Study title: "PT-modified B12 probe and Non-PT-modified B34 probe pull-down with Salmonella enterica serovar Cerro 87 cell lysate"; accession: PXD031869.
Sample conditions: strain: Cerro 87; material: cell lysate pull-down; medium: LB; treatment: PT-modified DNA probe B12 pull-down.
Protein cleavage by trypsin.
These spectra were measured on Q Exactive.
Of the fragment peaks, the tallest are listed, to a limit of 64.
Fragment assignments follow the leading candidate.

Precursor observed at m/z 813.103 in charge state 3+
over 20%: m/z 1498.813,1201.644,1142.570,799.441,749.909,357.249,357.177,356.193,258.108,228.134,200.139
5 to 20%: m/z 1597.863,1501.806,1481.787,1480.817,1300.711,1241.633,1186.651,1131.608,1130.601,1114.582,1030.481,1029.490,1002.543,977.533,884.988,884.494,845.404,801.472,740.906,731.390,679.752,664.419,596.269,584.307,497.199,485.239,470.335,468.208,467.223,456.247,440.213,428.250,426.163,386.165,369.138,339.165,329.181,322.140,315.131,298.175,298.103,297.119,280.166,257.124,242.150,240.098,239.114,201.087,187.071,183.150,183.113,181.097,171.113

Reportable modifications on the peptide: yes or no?
No reportable modification.

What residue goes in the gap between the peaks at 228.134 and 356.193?
The distance between the peaks is 128.059, which fits the residue mass of glutamine (Q), 128.059.

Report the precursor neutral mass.
It comes to 2436.287 Da, via (m/z − 1.00728) × 3.

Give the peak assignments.
int(AV)	171.113
int(GE)	187.071
a2	200.139
int(EA)	201.087
b2	228.134
int(GEA-H2O)	240.098
int(LQ)	242.150
int(QQ)	257.124
int(GEA)	258.108
int(VPT-H2O)	280.166
int(QGE-H2O)	297.119
int(VPT)	298.175
int(QGE)	315.131
b3-NH3	339.165
b3	356.193
int(GEAV)	357.177
y3	357.249
int(QGEA)	386.165
b4-NH3	467.223
y4	470.335
int(PTVAQS)	584.307
y6	664.419
y14-H2O++	740.906
y14++	749.909
y15++	799.441
y7	801.472
y17++	884.494
y17++ iso1	884.988
y19++	977.533
y9	1002.543
y10	1130.601
y10 iso1	1131.608
y11	1201.644
y12	1300.711
y14-H2O	1480.817
y14-NH3	1481.787
y14	1498.813
y15	1597.863

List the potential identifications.
NLQQGEAVVPTVAQSNHGHLPIK
Conf.: secure
Next best: none close

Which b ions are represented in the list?
b2 and b3.

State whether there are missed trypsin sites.
No missed sites.

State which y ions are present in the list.
y3, y4, y6, y7, y9, y10, y11, y12, y14, y15, y17 and y19.

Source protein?
guanosine-3',5'-bis(diphosphate) 3'-diphosphatase (spoT, A0A2T9Q998), residues 540 to 562; it is shared, with other genes numbering 1.